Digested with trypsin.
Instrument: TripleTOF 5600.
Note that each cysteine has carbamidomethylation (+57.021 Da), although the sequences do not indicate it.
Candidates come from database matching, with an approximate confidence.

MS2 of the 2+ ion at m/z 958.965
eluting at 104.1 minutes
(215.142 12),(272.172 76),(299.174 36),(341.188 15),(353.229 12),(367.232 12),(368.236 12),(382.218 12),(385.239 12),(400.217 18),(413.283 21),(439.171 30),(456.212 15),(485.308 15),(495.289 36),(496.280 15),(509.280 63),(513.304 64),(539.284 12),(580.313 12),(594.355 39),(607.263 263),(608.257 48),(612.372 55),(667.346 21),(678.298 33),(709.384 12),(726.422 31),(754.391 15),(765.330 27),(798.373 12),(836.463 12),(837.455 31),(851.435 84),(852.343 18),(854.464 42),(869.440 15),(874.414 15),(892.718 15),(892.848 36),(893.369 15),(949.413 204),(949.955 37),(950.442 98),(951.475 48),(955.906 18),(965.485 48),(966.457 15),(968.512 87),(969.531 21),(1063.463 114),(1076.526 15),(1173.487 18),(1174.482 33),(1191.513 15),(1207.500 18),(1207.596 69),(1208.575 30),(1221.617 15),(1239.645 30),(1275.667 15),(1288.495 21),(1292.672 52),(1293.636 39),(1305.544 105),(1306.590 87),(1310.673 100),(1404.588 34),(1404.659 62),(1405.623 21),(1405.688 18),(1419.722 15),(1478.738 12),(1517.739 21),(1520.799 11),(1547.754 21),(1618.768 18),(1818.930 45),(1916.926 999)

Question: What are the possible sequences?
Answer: VAQTLVNQNPSSAPAS(+79.97)PR
Assignment confidence: very strong, 99%

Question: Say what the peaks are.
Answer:
272.172  y2
299.174  b3
341.188  y3-98
400.217  b4
439.171  y3
485.308  a5
495.289  b5-18
496.280  b5-17
509.280  y5-98
513.304  b5
580.313  y6-98
594.355  b6-18
607.263  y5
612.372  b6
667.346  y7-98
678.298  y6
709.384  b7-17
726.422  b7
754.391  y8-98
765.330  y7
836.463  b8-18
837.455  b8-17
851.435  y9-98
854.464  b8
949.413  y9
949.955  p-18^2
950.442  p-17^2
951.475  b9-17
965.485  y10-98
968.512  b9
1063.463  y10
1173.487  y11-18
1174.482  y11-17
1191.513  y11
1207.596  y12-98
1221.617  b12-18
1239.645  b12
1292.672  b13-18
1293.636  b13-17
1305.544  y12
1310.673  b13
1419.722  y14-98
1478.738  b15
1517.739  y14
1520.799  y15-98
1547.754  b16-98
1618.768  y15
1916.926  p

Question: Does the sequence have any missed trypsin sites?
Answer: None present.

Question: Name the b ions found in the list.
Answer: b3, b4, b5, b6, b7, b8, b9, b12, b13 and b15.